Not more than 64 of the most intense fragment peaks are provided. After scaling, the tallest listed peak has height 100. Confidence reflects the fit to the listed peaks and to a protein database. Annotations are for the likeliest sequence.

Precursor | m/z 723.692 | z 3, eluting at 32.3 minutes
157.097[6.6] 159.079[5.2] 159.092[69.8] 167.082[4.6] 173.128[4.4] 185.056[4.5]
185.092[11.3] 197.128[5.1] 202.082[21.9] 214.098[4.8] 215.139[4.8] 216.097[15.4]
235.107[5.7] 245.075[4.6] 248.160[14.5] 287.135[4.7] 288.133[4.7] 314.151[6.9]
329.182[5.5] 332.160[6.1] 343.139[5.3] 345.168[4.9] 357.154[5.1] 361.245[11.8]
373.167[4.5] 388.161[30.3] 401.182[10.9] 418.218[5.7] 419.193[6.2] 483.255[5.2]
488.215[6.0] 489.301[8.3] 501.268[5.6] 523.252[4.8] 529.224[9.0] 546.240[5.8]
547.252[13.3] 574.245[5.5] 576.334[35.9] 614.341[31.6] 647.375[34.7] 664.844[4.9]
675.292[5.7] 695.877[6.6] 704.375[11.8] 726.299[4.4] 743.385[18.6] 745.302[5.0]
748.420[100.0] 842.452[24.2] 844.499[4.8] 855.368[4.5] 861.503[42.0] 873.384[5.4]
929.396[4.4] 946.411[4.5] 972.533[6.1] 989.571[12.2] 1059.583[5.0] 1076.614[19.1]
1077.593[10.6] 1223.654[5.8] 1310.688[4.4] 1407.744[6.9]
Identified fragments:
- internal SP-CO, 157.097
- imm W, 159.092
- internal SP-H2O, 167.082
- b2-NH3, 185.056
- internal SP, 185.092
- internal LT-H2O, 197.128
- b2, 202.082
- internal LT, 215.139
- internal SQ, 216.097
- internal SF, 235.107
- y2, 248.160
- internal ASQ, 287.135
- internal WT, 288.133
- internal PSF-H2O, 314.151
- internal SQL, 329.182
- internal PSF, 332.160
- internal WW-CO, 345.168
- y3, 361.245
- internal WW, 373.167
- b3, 388.161
- internal SPSF, 419.193
- y4, 489.301
- internal PSFSQ, 547.252
- b4, 574.245
- y5, 576.334
- y6, 647.375
- b5, 675.292
- y13-NH3^2, 695.877
- y13^2, 704.375
- b6-NH3, 745.302
- y7, 748.420
- y8, 861.503
- b8-NH3, 929.396
- b8, 946.411
- y9-NH3, 972.533
- y9, 989.571
- y10-NH3, 1059.583
- y10, 1076.614
- y11, 1223.654
- y12, 1310.688
- y13, 1407.744
Possible peptides:
- SNWWTSPSFSQLTASQLTK (prob. 99%)
PTMs: none
Elemental formula: C98H145N25O31
Bonds covered: 16 of 18
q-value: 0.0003
Looks chimeric with: TVFM(ox)QSYIDEVVEPVGWR, 3+, precursor 724.35. Ions: y3 418.218, y5 614.341, y6 743.385, y7 842.452, b7 873.384

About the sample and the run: Sample details: organism: Arabidopsis thaliana; strain: Columbia; material: native 2D gel piece of submerged culture medium; genotype: wild type; medium: B5 liquid medium with 1% sucrose; extract: in-gel Lys-C/trypsin digest; in-gel activity: highest active spot. enzyme=trypsin. Acquisition details: instrument Q Exactive, fragmentation HCD.